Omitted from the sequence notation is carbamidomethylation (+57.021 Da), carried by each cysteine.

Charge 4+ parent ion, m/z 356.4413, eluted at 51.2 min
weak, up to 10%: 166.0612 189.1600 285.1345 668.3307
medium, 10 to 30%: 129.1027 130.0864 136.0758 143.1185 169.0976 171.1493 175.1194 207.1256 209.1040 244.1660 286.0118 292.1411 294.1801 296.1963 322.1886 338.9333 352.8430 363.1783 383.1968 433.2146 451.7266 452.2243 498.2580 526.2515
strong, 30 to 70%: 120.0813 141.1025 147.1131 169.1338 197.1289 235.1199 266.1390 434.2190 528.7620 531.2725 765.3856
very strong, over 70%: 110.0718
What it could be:
1. APVVPGHPHPAGMR: 99%
PTMs: none
Elemental formula: C63H99N21O15S
Calculated monoisotopic mass: 1421.7350 Da
Precursor mass error: +0.8 ppm
Matched intensity: 67%
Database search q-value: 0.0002
Source protein: DNA polymerase delta interacting protein 3 (POLDIP3, A0A8V0Y7E5)
Protein's organism: Gallus gallus
Neutral mass: 1421.736 Da
Annotation:
immonium H 110.0718
int PV 197.1289
y(7)+ 765.3856
y(10)++ 528.7620
y(5)+ 531.2725
int PV-CO 169.1338
y(5)++ 266.1390
int HP 235.1199
y(4)+ 434.2190
a(2)+ 141.1025
int PGH 292.1411
y(1)+ 175.1194
y(10)+++ 352.8430
y(3)+ 363.1783
int PVV 296.1963
y(7)++ 383.1968
b(2)+ 169.0976
int HP-CO 207.1256
int PGHPH 526.2515
y(8)++ 451.7266
y(6)+ 668.3307

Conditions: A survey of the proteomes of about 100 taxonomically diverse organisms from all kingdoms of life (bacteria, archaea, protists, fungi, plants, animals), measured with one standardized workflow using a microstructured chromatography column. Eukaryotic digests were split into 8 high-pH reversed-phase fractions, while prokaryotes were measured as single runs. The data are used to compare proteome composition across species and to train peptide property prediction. Recorded for this sample: organism: Gallus gallus; fraction: high-pH fraction 7. Proteolytic enzyme: trypsin. Spectra were recorded on Q Exactive using HCD fragmentation.